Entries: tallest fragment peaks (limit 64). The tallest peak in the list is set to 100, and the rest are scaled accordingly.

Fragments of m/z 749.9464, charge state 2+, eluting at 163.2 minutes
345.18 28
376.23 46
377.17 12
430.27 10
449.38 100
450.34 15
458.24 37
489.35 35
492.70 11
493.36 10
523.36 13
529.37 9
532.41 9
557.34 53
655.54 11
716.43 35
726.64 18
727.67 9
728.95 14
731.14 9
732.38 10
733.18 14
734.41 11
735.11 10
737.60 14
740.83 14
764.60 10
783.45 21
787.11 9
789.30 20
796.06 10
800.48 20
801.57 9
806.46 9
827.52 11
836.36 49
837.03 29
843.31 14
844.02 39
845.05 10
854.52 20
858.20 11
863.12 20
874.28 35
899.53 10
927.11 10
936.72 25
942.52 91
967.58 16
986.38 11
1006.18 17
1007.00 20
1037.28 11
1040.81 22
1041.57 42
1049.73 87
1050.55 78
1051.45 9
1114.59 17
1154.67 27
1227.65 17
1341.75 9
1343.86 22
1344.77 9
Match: [+229.1629]-DIVPEALFLPR (99%)
Monoisotopic mass: 1497.8758 Da
Error: +1.6 ppm
Bonds covered: 8 of 10
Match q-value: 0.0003
Protein match: Cadherin-6 (CDH6, P55285)
Location: 691-701
Species: Homo sapiens
Neutral mass: 1497.878 Da
Order not fixed by the main ion series: P4-E5, P10-R11
Matched peaks:
  532.41 y(4)
  716.43 y(6) +AL
  942.52 y(8) +PE
  1041.57 y(9) +V
  1154.67 y(10) +I
  345.18 b(1) +[+229.1629]-D
  458.24 b(2) +I
  557.34 b(3) +V
  783.45 b(5) +PE
  854.52 b(6) +A
  967.58 b(7) +L
  1114.59 b(8) +F
  1227.65 b(9) +L
  836.36 b(6)-H2O
  430.27 a(2)
  529.37 a(3)
  740.83 parent-H2O++

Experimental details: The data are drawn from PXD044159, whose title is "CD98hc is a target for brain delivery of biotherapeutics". Sample: Homo sapiens. Enzyme used for proteolysis: trypsin. The instrument was Orbitrap Fusion, and the fragmentation method was CID. The fragment scans are low resolution (about ±0.5 m/z).